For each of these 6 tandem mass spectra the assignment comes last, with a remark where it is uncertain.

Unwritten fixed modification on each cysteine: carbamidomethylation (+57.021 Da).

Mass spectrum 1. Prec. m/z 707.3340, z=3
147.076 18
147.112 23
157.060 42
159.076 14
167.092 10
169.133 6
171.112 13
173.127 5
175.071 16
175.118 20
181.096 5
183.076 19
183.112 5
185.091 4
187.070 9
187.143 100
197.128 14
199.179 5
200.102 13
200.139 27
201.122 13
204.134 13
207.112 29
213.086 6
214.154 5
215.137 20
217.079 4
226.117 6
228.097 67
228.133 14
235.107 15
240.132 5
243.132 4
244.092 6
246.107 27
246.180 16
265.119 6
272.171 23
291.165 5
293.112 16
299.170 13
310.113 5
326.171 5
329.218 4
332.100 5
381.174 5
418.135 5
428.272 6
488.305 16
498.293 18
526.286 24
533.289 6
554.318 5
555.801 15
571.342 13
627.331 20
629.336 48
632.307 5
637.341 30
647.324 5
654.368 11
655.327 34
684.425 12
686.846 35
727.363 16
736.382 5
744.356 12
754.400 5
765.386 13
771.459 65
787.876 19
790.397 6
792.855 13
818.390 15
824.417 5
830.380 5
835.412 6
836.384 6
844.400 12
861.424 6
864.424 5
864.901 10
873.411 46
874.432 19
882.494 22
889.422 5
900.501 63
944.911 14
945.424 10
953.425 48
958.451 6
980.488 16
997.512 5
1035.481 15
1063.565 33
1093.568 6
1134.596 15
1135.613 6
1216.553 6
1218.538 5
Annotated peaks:
175.118  y1
187.143  a2
197.128  b2-H2O
215.137  b2
272.171  y2
332.100  internal CGN
428.272  y3
555.801  y9++
629.336  y10++
637.341  y5-NH3
654.368  y5
686.846  y11++
744.356  y12++
765.386  y6-NH3
787.876  y13++
836.384  y14-NH3++
864.901  y15-NH3++
873.411  y15++
944.911  y16-NH3++
953.425  y16++
980.488  y8-NH3
997.512  y8
1093.568  y9-NH3
Candidates:
1. TLCGNSDDFLSQQPERPR - 99%
Theoretical neutral mass: 2118.9753 Da
Share of listed intensity explained: 33%
Cleavages seen: 12 of 17

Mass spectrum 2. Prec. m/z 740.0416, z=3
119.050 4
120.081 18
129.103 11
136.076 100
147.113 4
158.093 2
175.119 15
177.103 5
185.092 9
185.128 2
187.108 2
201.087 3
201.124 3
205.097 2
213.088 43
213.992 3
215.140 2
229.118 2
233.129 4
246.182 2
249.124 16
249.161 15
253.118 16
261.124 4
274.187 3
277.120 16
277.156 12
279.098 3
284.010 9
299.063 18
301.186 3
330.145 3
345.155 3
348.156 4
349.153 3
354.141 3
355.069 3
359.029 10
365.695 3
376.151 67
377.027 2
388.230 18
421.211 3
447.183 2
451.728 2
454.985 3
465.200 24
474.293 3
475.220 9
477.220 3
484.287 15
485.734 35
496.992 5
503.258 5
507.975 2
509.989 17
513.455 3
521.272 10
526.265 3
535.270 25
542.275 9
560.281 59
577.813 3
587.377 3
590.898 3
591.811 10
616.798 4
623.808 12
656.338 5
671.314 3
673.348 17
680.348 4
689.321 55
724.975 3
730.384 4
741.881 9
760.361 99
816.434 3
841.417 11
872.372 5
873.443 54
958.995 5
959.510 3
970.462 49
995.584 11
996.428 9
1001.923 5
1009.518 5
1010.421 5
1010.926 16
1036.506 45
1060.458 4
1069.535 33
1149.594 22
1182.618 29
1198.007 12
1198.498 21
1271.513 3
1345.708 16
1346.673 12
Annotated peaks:
136.076  immonium Y
158.093  y1-NH3
175.119  y1
185.128  internal LA
201.087  internal AE
201.124  internal IN(+0.98)-CO
229.118  internal IN(+0.98)
249.161  internal LY-CO
274.187  y2
277.156  internal LY
388.230  y3
421.211  b8++
477.220  b9-NH3++
484.287  b4
485.734  b9++
503.258  y4
526.265  b10-H2O++
535.270  b10++
542.275  y5-H2O
560.281  y5
591.811  b11++
656.338  b6
671.314  y6-H2O
673.348  b12++
680.348  y12-H2O++
689.321  y6
760.361  y7
841.417  b8
873.443  y8
970.462  b9
1036.506  y9
1069.535  b10
1149.594  y10
1182.618  b11
Candidates:
1. VRIN(+0.98)GDGQEVLYLAEGDNVR - 99%
Theoretical neutral mass: 2217.1026 Da
Share of listed intensity explained: 58%
Cleavages seen: 14 of 19

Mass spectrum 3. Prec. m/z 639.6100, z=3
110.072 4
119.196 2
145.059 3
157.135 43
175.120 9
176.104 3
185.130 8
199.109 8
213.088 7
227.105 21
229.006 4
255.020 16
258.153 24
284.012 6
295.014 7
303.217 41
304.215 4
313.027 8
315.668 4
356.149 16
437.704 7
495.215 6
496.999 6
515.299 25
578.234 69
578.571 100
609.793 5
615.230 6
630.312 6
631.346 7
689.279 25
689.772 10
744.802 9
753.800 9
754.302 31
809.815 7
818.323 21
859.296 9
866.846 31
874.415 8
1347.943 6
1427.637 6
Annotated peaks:
157.135  a2
175.120  y1
185.130  b2
199.109  internal PE-CO
213.088  internal DP
227.105  internal PE
258.153  y4++
303.217  y2
315.668  y5++
356.149  internal PEE
437.704  y7++
495.215  y8++
515.299  y4
578.234  y15+++
578.571  y15+++ iso1
615.230  internal PEESGD
689.279  y12++
744.802  y13-H2O++
753.800  y13++
809.815  y14-NH3++
818.323  y14++
866.846  y15++
Candidates:
1. AIPEESGDEDEDDPDKR - 99%
Theoretical neutral mass: 1915.7919 Da
Share of listed intensity explained: 77%
Cleavages seen: 10 of 16

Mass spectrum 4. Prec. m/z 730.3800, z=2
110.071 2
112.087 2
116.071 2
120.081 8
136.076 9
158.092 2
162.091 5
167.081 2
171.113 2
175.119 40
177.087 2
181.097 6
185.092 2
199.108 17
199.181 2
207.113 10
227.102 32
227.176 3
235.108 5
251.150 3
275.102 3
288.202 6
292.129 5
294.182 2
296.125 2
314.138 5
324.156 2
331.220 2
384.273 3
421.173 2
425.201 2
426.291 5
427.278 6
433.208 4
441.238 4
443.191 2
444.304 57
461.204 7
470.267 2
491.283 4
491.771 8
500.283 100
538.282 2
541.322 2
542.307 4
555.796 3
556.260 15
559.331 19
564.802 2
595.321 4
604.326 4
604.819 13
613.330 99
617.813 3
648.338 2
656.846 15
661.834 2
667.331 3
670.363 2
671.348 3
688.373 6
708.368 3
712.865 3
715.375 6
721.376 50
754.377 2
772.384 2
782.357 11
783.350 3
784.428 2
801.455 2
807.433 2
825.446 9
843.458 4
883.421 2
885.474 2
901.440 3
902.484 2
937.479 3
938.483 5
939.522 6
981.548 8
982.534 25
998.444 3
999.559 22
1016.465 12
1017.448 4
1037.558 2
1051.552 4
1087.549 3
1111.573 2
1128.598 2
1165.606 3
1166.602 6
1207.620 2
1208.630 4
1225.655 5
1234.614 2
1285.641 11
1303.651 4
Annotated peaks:
112.087  immonium R-NH3
120.081  immonium F
158.092  y1-NH3
167.081  internal SP-H2O
171.113  internal PT-CO
175.119  y1
181.097  internal PT-H2O
185.092  internal SP
199.108  internal PT
207.113  a2
227.102  internal PE
235.108  b2
324.156  internal PEP
331.220  y2
425.201  internal PEPT
426.291  y3-H2O
427.278  y3-NH3
433.208  a4
443.191  b4-H2O
444.304  y3
461.204  b4
491.283  y8-H2O++
491.771  y8-NH3++
500.283  y8++
541.322  y4-H2O
542.307  y4-NH3
555.796  y9-H2O++
556.260  internal PTLED
559.331  y4
564.802  y9++
604.326  y10-H2O++
604.819  y10-NH3++
613.330  y10++
648.338  y11-NH3++
656.846  y11++
667.331  internal PEPTLE
670.363  y5-H2O
671.348  y5-NH3
688.373  y5
721.376  prec-H2O++
754.377  b7-H2O
772.384  b7
784.428  y6-NH3
801.455  y6
883.421  b8-H2O
885.474  y7-NH3
981.548  y8-H2O
982.534  y8-NH3
998.444  b9-H2O
999.559  y8
1016.465  b9
1111.573  y9-NH3
1128.598  y9
1208.630  y10-NH3
1225.655  y10
1285.641  b11
Candidates:
1. FSPEPTLEDIRR - 99%
Theoretical neutral mass: 1458.7467 Da
Share of listed intensity explained: 81%
Cleavages seen: 10 of 11

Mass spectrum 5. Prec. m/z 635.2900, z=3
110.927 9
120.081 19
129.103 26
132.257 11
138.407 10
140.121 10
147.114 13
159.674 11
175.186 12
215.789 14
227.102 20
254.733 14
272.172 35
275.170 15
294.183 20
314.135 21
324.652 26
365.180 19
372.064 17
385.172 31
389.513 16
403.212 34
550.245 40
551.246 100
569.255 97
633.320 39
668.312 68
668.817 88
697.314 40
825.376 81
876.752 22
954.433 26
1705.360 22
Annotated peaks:
120.081  immonium F
227.102  b2
272.172  y2
314.135  b3
385.172  b4
403.212  y3
550.245  y4
551.246  b6-H2O
569.255  b6
633.320  y5-CH4SO
668.312  y11++
668.817  y11++ iso1
697.314  y5
825.376  y6
Candidates:
1. PESAPSPPSTQQFM(+15.99)MPR - 80%
2. PESAPSPPSTQQFMM(+15.99)PR - 10%
Localization is not certain.

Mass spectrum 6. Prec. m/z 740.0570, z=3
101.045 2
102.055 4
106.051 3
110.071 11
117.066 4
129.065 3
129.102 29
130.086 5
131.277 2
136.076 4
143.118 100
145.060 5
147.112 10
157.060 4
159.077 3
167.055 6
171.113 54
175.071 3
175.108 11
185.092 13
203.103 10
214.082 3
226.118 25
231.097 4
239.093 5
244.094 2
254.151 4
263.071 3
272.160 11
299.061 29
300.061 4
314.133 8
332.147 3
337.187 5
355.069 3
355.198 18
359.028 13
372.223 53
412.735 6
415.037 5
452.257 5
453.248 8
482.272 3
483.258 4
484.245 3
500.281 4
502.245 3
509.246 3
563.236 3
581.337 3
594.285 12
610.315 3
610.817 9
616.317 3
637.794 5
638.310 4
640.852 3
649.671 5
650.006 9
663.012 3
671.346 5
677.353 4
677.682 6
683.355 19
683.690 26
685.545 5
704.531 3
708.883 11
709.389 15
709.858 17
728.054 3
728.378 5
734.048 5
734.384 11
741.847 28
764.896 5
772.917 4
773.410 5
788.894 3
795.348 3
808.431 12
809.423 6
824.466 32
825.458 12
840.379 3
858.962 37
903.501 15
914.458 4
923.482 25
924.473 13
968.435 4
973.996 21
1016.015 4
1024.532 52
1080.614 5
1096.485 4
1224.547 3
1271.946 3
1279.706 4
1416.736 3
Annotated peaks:
102.055  immonium E
110.071  immonium H
129.065  internal GA
129.102  y1-H2O
130.086  y1-NH3
143.118  a2
147.112  y1
171.113  b2
175.108  internal TT-CO
185.092  internal TT-H2O
203.103  internal TT
226.118  internal PQ
231.097  internal TE
254.151  b3-H2O
272.160  b3
314.133  internal TTE-H2O
332.147  internal TTE
355.198  b4-H2O
372.223  y3
412.735  y7++
453.248  internal PQVQ
482.272  y4-H2O
483.258  y4-NH3
484.245  b5-H2O
500.281  y4
502.245  b5
649.671  y18+++
650.006  y18+++ iso1
683.355  y19+++
683.690  y19+++ iso1
708.883  y13++
709.389  y13++ iso1
734.048  prec-H2O+++
734.384  prec-NH3+++
772.917  y14++
808.431  y15++
824.466  y7
858.962  y16++
923.482  y17++
973.996  y18++
1016.015  y19-NH3++
1024.532  y19++
1080.614  y10
1279.706  y12
Candidates:
1. AVTTETAQHAQGAKPQVQPQK - 99%
Theoretical neutral mass: 2217.1502 Da
Share of listed intensity explained: 68%
Cleavages seen: 13 of 20

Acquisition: Species sampled: Homo sapiens. Ions fragmented via HCD.